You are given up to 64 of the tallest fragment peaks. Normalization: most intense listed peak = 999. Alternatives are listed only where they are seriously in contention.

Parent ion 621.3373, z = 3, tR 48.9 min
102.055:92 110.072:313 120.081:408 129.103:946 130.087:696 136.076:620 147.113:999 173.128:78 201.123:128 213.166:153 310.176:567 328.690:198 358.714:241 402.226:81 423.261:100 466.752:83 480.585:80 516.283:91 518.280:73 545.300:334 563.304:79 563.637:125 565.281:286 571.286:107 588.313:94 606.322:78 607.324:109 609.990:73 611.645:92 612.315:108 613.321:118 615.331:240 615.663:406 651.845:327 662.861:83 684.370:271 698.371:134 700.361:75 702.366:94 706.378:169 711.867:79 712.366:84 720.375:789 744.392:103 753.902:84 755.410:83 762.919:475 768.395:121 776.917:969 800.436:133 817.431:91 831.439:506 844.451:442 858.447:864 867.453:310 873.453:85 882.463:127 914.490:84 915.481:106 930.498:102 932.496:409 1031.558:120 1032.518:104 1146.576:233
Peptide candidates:
1. VEDRAIFVTDRHLYK | 99%
PTMs: none
Formula: C84H132N24O24
Matched intensity: 74%
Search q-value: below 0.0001
Organism: Mus musculus
Measured neutral mass: 1860.990 Da
Order not shown by the fragments: D3-A5
Peak identities:
mz,ion
102.055,imm(E)
110.072,imm(H)
120.081,imm(F)
129.103,y1-H2O
130.087,y1-NH3
136.076,imm(Y)
147.113,y1
201.123,a2
310.176,y2
358.714,y5++
423.261,y3
466.752,y7++
516.283,b9++
545.300,y13+++
565.281,b10-NH3++
571.286,b5
588.313,y14+++
615.331,precursor-H2O+++
615.663,precursor-NH3+++
651.845,b11++
684.370,b6
711.867,b12-NH3++
712.366,b12-NH3++ M+1
720.375,b12++
776.917,b13++
831.439,b7
858.447,b14++
873.453,y14-NH3++
914.490,y7-H2O
930.498,b8
932.496,y7
1031.558,b9
1146.576,b10

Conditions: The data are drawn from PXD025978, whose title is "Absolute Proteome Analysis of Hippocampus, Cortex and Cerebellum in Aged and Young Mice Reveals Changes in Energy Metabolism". Sampled organism(s): Mus musculus. The digestion used trypsin. Recorded with HCD fragmentation (instrument: Q Exactive HF).